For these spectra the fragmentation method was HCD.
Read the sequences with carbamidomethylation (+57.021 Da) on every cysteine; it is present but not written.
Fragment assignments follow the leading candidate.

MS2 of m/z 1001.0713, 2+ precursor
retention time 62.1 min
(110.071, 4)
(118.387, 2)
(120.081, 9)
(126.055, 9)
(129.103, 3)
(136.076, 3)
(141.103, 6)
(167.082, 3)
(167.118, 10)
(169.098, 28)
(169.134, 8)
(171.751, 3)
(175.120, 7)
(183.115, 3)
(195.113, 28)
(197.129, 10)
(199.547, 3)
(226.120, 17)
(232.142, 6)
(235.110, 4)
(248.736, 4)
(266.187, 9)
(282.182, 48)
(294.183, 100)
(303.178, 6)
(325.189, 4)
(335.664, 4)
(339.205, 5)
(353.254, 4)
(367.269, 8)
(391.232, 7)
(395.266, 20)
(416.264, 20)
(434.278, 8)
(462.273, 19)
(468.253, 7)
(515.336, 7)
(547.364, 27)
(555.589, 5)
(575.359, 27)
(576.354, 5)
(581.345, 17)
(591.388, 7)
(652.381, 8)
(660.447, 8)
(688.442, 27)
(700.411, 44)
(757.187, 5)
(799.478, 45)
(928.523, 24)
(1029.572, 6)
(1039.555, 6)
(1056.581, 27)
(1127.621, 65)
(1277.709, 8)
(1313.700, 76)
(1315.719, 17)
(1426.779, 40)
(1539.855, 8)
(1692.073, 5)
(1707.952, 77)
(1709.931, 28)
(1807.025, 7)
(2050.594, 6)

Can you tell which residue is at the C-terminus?
R (arginine).

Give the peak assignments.
y1 +R at 175.120, y2 +G at 232.142, y3 +A at 303.178, y4 +L at 416.264, y5 +V at 515.336, y7 +GQ at 700.411, y8 +V at 799.478, y9 +E at 928.523, y10 +Q at 1056.581, y11 +A at 1127.621, y12 +W at 1313.700, y13 +L at 1426.779, y14 +L at 1539.855, y16 +PA at 1707.952, y17 +V at 1807.025, b2 +PP at 195.113, b3 +V at 294.183, b4 +P at 391.232, b5 +A at 462.273, b6 +L at 575.359, b7 +L at 688.442, y10-17 at 1039.555, a2 at 167.118, a3 at 266.187, a5 at 434.278, a6 at 547.364, a7 at 660.447, int PA-28 at 141.103, int PA at 169.098, int PV-28 at 169.134, int PV at 197.129, int PAL at 282.182, int PALL at 395.266, int PALLW at 581.345, int PVPALL at 591.388, int PALLWA at 652.381

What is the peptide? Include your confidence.
PPVPALLWAQEVGQVLAGR, probability 99%

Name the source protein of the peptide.
Seipin (BSCL2, Q96G97), residues 5 to 23.

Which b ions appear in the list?
b2, b3, b4, b5, b6 and b7.